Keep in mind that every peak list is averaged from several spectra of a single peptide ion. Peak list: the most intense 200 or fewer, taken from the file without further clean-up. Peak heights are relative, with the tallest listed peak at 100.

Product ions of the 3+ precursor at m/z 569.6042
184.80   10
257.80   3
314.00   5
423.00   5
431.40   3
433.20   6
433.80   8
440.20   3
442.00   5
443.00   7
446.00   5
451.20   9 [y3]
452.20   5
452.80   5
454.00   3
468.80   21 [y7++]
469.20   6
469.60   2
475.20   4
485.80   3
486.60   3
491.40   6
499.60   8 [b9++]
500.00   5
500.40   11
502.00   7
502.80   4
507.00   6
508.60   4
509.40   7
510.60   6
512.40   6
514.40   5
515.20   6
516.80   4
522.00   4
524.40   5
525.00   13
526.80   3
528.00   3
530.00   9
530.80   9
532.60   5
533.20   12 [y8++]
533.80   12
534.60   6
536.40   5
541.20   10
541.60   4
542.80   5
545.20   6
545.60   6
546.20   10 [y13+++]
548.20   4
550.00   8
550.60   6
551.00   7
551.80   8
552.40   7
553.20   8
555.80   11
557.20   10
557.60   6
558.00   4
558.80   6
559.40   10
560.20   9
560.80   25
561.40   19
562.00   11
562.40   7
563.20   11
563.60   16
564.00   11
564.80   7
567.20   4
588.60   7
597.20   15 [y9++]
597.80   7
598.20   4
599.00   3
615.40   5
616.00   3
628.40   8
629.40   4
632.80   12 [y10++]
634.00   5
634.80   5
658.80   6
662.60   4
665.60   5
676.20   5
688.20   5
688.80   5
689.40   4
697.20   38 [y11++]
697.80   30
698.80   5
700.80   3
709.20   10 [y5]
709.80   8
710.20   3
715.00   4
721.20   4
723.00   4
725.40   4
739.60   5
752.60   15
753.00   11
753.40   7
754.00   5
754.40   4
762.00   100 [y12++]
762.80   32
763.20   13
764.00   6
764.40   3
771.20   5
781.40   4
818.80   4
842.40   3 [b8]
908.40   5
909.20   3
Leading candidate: ALEEAQEAREEFER
How sure: almost certain, 99%
Molecular formula: C71H111N21O28 | Calculated mass: 1705.7907 Da | Explained intensity: 24% | Stretches of unproven order: F12-R14

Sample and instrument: The sample derives from Danio rerio. Spectra were acquired by CID fragmentation. MS2 resolution: low (0.5 m/z tolerance).